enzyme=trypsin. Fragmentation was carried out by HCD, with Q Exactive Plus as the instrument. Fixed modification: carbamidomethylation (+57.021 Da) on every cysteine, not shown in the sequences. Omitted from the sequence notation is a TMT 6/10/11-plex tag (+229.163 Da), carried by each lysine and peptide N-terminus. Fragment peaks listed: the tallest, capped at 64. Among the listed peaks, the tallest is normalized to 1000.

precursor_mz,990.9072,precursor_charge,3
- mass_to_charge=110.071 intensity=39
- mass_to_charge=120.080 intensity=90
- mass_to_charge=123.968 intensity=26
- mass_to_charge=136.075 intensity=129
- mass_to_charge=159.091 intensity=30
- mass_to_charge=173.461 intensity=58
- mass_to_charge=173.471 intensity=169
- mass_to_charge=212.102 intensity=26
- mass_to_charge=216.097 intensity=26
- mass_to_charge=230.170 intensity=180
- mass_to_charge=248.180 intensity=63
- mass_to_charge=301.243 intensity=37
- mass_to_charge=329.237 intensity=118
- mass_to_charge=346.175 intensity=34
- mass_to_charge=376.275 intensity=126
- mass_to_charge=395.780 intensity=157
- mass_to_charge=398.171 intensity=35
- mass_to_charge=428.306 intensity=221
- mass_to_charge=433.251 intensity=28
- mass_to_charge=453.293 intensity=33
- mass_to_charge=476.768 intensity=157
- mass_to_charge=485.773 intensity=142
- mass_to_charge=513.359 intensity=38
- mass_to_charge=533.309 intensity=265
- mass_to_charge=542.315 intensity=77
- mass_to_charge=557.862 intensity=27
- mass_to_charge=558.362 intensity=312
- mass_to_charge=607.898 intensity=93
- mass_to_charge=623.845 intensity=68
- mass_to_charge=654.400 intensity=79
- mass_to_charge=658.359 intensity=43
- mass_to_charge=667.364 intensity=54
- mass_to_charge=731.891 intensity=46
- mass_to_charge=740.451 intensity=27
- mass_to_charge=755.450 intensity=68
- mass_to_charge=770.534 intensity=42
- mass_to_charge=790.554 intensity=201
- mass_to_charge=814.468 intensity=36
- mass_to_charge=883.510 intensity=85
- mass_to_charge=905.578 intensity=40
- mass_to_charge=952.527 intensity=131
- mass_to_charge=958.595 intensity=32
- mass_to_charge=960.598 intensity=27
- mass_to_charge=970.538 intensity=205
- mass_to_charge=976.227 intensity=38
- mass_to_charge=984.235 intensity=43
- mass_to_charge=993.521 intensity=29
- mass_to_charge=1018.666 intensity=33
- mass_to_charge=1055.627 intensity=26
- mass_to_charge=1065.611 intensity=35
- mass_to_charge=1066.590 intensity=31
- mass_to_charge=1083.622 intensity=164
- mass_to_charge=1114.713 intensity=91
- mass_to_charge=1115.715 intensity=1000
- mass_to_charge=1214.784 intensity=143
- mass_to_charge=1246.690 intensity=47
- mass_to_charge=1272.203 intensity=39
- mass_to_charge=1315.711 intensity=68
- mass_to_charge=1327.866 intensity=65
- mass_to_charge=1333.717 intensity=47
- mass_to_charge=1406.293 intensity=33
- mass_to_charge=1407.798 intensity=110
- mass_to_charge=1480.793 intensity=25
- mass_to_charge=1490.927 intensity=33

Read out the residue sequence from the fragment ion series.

The precursor's neutral mass is 2969.700 Da, given m/z 990.9072 and charge 3+.

y-ion ladder, read starting at the C-terminus, from H2O plus a proton (19.018):
y1 376.275: +357.257 = K(+229.16)
y3 790.554: +414.279 = tentatively G + K(+229.16), order unknown
y4 905.578: +115.024 = D
y5 1018.666: +113.088 = L/I
y6 1115.715: +97.049 = P
y7 1214.784: +99.069 = V
y8 1327.866: +113.082 = L/I
y9 1490.927: +163.061 = Y
Mass difference, last y ion to MH+: 1479.78 = a gap, not read here

For the b series, read from the N-terminus and start from a proton (1.007):
b1 329.237: +328.230 = V with the terminal +229.16
b2 428.306: +99.069 = V
b4 654.400: +226.094 = tentatively E + P, order unknown
b5 755.450: +101.050 = T
b6 883.510: +128.060 = Q
b7 970.538: +87.028 = S
b8 1083.622: +113.084 = L/I
b9 1246.690: +163.068 = Y
b10 1333.717: +87.027 = S
b11 1480.793: +147.076 = F

Together the steps give VV[226.094]TQSLYSFYLVPLD[414.279]K, with each open stretch written as its mass. Leu and Ile weigh the same, so both are written L.

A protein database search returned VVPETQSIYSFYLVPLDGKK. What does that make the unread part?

PE weighs 226.095, for the gap of 226.094.
GK[+229.1629] weighs 414.279, for the gap of 414.279.
Total: 2969.709 Da calculated, 2969.700 Da from the precursor.

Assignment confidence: 99%
Peaks accounted for: 376.275 -> y1 +K; 790.554 -> y3 +GK; 395.780 -> y3^2; 905.578 -> y4 +D; 453.293 -> y4^2; 1018.666 -> y5 +L; 1115.715 -> y6 +P; 558.362 -> y6^2; 1214.784 -> y7 +V; 607.898 -> y7^2; 1327.866 -> y8 +L; 1490.927 -> y9 +Y; 1272.203 -> y18^2; 329.237 -> b1 +V; 428.306 -> b2 +V; 654.400 -> b4 +PE; 755.450 -> b5 +T; 883.510 -> b6 +Q; 970.538 -> b7 +S; 1083.622 -> b8 +I; 1246.690 -> b9 +Y; 1333.717 -> b10 +S; 1480.793 -> b11 +F; 952.527 -> b7-H2O; 1065.611 -> b8-H2O; 1066.590 -> b8-NH3; 1315.711 -> b10-H2O; 301.243 -> a1; 1055.627 -> a8; 216.097 -> QS internal; 398.171 -> YSF internal; 740.451 -> PLDGK internal; 120.080 -> F immonium; 136.075 -> Y immonium; 230.170 -> cleaved tag